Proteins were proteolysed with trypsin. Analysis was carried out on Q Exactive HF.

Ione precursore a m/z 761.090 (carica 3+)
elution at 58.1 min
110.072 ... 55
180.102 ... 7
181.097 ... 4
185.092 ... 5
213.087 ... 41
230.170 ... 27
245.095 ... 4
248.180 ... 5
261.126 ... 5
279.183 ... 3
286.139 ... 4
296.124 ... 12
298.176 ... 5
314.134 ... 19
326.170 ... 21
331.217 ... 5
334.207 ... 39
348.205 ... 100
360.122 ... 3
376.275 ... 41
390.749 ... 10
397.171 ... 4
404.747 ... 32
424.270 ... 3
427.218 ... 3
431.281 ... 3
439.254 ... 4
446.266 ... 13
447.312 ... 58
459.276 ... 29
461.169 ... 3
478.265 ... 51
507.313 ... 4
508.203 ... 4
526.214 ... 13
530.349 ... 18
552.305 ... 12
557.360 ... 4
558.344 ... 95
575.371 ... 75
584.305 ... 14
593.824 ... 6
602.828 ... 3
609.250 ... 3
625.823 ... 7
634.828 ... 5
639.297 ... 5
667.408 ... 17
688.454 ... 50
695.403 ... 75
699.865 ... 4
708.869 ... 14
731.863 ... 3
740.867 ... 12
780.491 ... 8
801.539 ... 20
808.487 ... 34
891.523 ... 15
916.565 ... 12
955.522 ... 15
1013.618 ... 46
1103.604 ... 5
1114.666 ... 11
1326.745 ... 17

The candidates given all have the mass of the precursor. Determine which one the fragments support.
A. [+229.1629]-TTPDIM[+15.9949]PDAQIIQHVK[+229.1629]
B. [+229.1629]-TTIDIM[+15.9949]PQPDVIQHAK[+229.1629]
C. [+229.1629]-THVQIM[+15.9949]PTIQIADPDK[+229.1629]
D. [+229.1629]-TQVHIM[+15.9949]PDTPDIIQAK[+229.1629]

The answer is D. Ion matches (b and y): 2 for A, 3 for B, 9 for C and 22 for D.

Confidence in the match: 99%
Ion assignments:
- 110.072: H immonium
- 185.092: PD-CO internal
- 213.087: PD internal
- 230.170: tag ion
- 245.095: M[+15.9949]P internal
- 261.126: IM[+15.9949] internal
- 296.124: PDT-H2O internal
- 314.134: PDT internal
- 326.170: PDI internal
- 331.217: b1
- 348.205: b4++
- 360.122: M[+15.9949]PD internal
- 376.275: y1
- 404.747: b5++
- 427.218: TPDI internal
- 431.281: a2
- 439.254: PDII internal
- 447.312: y2
- 459.276: b2
- 461.169: M[+15.9949]PDT internal
- 478.265: b6++
- 507.313: y7++
- 526.214: PDTPD internal
- 530.349: a3
- 557.360: y3-H2O
- 558.344: b3
- 575.371: y3
- 584.305: b8++
- 625.823: b9-H2O++
- 634.828: b9++
- 639.297: PDTPDI internal
- 667.408: a4
- 688.454: y4
- 695.403: b4
- 731.863: b11-H2O++
- 740.867: b11++
- 780.491: a5
- 801.539: y5
- 808.487: b5
- 891.523: b6-CH4SO
- 916.565: y6
- 955.522: b6
- 1013.618: y7
- 1103.604: b8-CH4SO
- 1114.666: y8
- 1326.745: y10